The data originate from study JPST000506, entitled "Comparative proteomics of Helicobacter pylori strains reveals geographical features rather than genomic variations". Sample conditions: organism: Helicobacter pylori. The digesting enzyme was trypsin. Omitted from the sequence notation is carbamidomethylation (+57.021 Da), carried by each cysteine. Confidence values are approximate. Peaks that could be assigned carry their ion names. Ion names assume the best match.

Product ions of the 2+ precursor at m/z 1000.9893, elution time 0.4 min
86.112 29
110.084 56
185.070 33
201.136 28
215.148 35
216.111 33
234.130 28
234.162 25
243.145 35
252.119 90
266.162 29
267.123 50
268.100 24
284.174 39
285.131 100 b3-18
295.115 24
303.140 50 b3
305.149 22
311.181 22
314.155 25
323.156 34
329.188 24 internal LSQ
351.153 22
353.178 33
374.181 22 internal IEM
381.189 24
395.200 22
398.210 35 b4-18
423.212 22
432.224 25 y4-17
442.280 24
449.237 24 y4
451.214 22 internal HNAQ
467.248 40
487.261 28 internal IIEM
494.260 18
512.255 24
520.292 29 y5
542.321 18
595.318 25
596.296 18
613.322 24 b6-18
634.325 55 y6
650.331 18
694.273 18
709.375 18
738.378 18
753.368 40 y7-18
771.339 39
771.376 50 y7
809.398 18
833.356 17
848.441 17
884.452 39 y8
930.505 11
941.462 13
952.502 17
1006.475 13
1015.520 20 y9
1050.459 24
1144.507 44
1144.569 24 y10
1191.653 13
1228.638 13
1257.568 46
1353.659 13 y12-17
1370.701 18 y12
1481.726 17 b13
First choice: NSTLSQIIEMIHNAQSSK
Match confidence: confident
PTMs: none
Chemical formula: C83H141N25O30S
Precursor mass error: -17.8 ppm
Matched intensity: 34%
Observed mass: 1999.964 Da
Residues the ladder does not order: N1-T3, L4-Q6, Q15-K18